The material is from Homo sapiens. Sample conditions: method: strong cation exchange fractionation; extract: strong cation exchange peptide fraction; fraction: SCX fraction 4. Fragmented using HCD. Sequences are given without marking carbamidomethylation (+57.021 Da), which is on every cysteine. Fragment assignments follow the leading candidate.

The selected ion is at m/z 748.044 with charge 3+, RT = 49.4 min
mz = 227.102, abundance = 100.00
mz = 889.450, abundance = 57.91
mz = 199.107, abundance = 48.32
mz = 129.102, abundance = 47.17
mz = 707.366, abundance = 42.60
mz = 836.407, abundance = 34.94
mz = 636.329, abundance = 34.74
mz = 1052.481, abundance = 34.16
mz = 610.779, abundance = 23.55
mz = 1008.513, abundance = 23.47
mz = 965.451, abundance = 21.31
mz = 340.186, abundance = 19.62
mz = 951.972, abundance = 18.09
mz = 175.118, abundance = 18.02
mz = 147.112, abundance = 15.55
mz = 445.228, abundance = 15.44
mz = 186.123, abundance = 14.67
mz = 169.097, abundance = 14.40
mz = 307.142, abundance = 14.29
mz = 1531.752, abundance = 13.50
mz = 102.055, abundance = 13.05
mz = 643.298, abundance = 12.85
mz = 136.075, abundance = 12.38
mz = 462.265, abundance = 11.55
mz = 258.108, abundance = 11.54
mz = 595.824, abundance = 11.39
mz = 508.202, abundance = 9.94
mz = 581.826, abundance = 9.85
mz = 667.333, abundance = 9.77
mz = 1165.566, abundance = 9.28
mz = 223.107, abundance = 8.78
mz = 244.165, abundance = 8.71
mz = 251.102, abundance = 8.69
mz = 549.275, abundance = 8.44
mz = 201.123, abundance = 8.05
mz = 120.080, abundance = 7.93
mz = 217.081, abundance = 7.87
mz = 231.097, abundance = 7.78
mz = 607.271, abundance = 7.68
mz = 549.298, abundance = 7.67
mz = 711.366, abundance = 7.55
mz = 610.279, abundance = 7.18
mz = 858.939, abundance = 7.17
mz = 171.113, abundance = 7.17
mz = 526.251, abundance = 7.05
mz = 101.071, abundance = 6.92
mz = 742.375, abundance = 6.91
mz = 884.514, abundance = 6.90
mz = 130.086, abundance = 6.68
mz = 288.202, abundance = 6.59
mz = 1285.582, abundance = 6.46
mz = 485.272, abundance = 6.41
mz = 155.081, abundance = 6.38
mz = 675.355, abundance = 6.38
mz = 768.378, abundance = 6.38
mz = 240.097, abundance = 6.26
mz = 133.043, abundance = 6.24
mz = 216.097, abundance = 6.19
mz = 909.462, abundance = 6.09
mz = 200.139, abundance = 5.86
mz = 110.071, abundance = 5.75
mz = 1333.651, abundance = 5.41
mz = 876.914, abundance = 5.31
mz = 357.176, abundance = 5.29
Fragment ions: 102.055 = imm(E) | 169.097 = internal-PA | 171.113 = internal-IG | 175.118 = y1 | 186.123 = internal-GK | 199.107 = a2 | 201.123 = internal-LS | 217.081 = internal-SE | 227.102 = b2 | 288.202 = y2 | 340.186 = b3 | 357.176 = internal-IGEG | 462.265 = y4 | 526.251 = b5 | 549.298 = y5 | 595.824 = b12^2+ | 636.329 = y6 | 667.333 = y13^2+ | 707.366 = y7 | 711.366 = b7 | 768.378 = b15^2+ | 836.407 = y8 | 858.939 = y17^2+ | 909.462 = b9 | 951.972 = y19^2+ | 965.451 = y9 | 1008.513 = y20^2+ | 1052.481 = y10 | 1165.566 = y11 | 1333.651 = y13 | 1531.752 = y15
Suggested sequence: PEIGEGKPTPALSEEASSSSIR, probability 0.99
Modified residues: none
Molecular formula: C94H156N26O37
Theoretical neutral mass: 2241.1125 Da
Cleavages seen: 15 of 21
Protein: MICOS complex subunit MIC60 (IMMT, Q16891)
Neutral mass: 2241.110 Da
Order not fixed by the main ion series: P1-E2, G4-E5, G6-K7, P8-T9, P10-A11